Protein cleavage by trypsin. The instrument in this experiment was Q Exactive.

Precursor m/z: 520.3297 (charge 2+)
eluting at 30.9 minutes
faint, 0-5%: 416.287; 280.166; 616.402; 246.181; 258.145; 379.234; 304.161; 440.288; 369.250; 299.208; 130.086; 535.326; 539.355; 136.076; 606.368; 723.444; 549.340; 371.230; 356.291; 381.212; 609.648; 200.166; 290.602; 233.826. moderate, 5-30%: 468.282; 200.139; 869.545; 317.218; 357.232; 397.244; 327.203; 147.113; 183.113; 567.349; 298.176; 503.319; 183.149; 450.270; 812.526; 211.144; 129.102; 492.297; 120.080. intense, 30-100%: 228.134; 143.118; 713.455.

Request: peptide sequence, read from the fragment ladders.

The precursor at m/z 520.3297 with charge 2+ has a neutral mass of 1038.645 Da.

From the C-terminus, the y series, with water plus one proton (19.018) as its origin:
y1 147.113: +128.095 = K
y2 246.181: +99.068 = V
y3 317.218: +71.037 = A
y4 416.287: +99.069 = V
y5 503.319: +87.032 = S
y6 616.402: +113.083 = L/I
y7 713.455: +97.053 = P
y8 812.526: +99.071 = V
y9 869.545: +57.019 = G
Going from the last y ion to the whole peptide (MH+): 170.11 = L/I with the terminal +57.02

The b-ion series, read from the N-terminus, with a start of 1.007 (one proton):
b2 228.134: +227.127 = perhaps A + R, or L/I + N, or Q + V (order unknown)
b3 327.203: +99.069 = V
b? 723.444: +396.241 = a gap that this step does not resolve
Step from the final b ion to the whole peptide (MH+ - H2O): 298.20 = a gap that this step does not resolve

(+57.02)-IGVPLSVAVK is the matched peptide, and its calculated mass is 1038.644 Da. Caveat: nothing in these steps tells L from I.

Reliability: 0.85
Labelled peaks:
  129.102 y1-H2O
  130.086 y1-NH3
  143.118 a1
  147.113 y1
  183.149 internal PL-CO
  200.139 a2
  211.144 internal PL
  228.134 b2
  246.181 y2
  258.145 internal SVA
  280.166 internal PLS-H2O
  298.176 internal PLS
  299.208 a3
  317.218 y3
  327.203 b3
  357.232 y7++
  371.230 internal LSVA
  397.244 internal VPLS
  416.287 y4
  468.282 internal PLSVA
  503.319 y5
  567.349 internal PLSVAV
  616.402 y6
  713.455 y7
  723.444 b7
  812.526 y8
  869.545 y9